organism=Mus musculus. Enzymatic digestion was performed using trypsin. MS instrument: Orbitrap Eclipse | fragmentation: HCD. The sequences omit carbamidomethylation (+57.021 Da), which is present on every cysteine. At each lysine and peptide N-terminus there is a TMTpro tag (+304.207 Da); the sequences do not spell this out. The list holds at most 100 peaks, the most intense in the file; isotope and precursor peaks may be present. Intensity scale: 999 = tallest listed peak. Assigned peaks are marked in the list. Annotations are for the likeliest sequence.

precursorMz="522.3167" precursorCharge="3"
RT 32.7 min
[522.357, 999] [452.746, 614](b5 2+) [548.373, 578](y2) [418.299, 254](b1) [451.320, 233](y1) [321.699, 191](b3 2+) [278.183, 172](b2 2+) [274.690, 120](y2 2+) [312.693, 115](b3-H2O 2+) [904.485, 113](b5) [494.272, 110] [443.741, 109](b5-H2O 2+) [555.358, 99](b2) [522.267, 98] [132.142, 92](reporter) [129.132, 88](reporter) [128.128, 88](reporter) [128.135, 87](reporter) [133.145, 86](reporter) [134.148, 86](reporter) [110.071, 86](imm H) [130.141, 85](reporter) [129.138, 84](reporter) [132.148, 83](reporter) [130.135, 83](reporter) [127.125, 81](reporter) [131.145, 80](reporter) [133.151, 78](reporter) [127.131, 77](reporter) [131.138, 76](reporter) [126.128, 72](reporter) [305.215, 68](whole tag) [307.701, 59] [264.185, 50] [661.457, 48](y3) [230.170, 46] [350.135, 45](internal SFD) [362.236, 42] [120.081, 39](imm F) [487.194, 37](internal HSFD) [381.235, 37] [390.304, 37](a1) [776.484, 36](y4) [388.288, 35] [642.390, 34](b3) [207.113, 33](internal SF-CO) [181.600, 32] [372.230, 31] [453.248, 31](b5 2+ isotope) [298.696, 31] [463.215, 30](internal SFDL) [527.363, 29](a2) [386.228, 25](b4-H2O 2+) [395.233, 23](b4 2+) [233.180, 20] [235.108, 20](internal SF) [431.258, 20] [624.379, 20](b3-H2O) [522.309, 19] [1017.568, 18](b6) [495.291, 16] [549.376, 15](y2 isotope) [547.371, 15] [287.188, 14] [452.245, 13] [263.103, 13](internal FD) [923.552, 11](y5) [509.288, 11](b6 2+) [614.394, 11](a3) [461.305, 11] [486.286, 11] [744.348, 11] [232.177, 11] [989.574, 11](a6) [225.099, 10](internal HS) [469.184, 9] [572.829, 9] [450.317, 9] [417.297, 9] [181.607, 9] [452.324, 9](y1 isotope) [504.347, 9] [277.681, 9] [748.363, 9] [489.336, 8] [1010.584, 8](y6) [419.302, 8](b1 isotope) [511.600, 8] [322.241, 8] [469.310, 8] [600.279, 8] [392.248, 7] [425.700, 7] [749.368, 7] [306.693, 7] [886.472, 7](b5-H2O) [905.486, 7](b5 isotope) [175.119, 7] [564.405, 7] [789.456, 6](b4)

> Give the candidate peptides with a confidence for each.
LHSFDLPK 0.99

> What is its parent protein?
Eukaryotic translation initiation factor 2A (Eif2a, Q8BJW6), residues 70 to 77.

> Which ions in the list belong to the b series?
b1, b2, b3, b4, b5 and b6.